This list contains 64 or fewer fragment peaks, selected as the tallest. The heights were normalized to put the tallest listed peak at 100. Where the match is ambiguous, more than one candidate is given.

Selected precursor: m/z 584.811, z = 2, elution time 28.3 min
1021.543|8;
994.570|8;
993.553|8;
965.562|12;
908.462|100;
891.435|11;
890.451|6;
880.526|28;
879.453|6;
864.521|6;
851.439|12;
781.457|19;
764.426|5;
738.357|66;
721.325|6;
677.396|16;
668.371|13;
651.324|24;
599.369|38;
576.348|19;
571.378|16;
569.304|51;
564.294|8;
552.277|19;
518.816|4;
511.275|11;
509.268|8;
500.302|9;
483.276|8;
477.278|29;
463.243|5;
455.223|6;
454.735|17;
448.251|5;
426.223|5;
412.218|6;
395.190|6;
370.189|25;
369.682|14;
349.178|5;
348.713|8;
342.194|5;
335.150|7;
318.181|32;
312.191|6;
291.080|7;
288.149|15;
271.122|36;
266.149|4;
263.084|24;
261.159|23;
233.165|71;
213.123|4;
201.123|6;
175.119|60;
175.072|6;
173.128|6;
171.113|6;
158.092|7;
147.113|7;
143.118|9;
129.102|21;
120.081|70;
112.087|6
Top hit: FLGLSSTKC[+57.0215]R, probability 99%
Molecular formula: C50H85N15O15S
Theoretical neutral mass: 1167.6070 Da
Bond coverage: 9 of 9
Observed mass: 1167.607 Da
Peak annotations: 112.087 (immonium R-NH3) | 120.081 (immonium F) | 143.118 (int(LG-CO)) | 158.092 (y1-NH3) | 171.113 (int(LG)) | 173.128 (int(LS-CO)) | 175.072 (int(SS)) | 175.119 (y1) | 201.123 (int(LS)) | 233.165 (a2) | 261.159 (b2) | 318.181 (b3) | 335.150 (y2) | 369.682 (y6^2+) | 426.223 (y7^2+) | 454.735 (y8^2+) | 463.243 (y3) | 511.275 (y9^2+) | 564.294 (y4) | 651.324 (y5) | 721.325 (y6-NH3) | 738.357 (y6) | 851.439 (y7) | 890.451 (y8-H2O) | 891.435 (y8-NH3) | 908.462 (y8) | 1021.543 (y9)
Another precursor seems to contribute: MRVLVPPAER/2 at m/z 584.34, with 288.149 (b2) | 500.302 (b4) | 569.304 (y5) | 599.369 (b5) | 668.371 (y6) | 781.457 (y7) | 880.526 (y8) | 993.553 (b9)

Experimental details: Conditions of this sample: run type: standard. The method of fragmentation was HCD. The peptides are synthetic standards.